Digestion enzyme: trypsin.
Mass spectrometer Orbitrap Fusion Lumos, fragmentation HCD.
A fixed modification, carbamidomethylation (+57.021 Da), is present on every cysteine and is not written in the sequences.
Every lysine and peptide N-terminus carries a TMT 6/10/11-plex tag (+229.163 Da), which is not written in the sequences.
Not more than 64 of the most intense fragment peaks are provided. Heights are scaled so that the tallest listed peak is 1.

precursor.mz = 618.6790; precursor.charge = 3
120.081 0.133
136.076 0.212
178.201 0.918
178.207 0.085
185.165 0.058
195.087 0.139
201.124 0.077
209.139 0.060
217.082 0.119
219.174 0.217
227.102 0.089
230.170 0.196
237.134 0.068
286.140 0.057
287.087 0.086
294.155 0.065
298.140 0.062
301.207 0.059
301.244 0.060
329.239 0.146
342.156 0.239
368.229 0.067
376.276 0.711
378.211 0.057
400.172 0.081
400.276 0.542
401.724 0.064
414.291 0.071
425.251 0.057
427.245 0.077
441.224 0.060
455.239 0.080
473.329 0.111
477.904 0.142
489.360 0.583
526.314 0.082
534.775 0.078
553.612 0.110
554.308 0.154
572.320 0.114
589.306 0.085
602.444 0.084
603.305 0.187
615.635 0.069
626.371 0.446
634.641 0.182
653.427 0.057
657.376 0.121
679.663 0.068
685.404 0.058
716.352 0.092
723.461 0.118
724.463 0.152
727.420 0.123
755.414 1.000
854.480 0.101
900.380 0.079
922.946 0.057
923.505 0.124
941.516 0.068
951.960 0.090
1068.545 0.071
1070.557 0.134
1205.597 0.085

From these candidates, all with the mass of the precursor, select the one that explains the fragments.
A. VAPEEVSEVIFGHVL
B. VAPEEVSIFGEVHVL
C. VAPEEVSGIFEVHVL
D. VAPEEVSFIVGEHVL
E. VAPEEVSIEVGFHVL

A. Ion matches (b and y): 11 for A, 7 for B, 7 for C, 7 for D and 8 for E.

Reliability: 99%
Annotation: {"120.08": "immonium F", "230.17": "cleaved tag", "294.16": "int GHV", "298.14": "int APE", "301.24": "a1", "329.24": "b1", "342.16": "int FGH", "368.23": "y3", "400.28": "b2", "425.25": "y4", "441.22": "int FGHV", "455.24": "int IFGH", "572.32": "y5", "626.37": "b4", "685.40": "y6", "727.42": "a5", "755.41": "b5", "854.48": "b6", "923.51": "b7-18", "941.52": "b7", "1070.56": "b8"}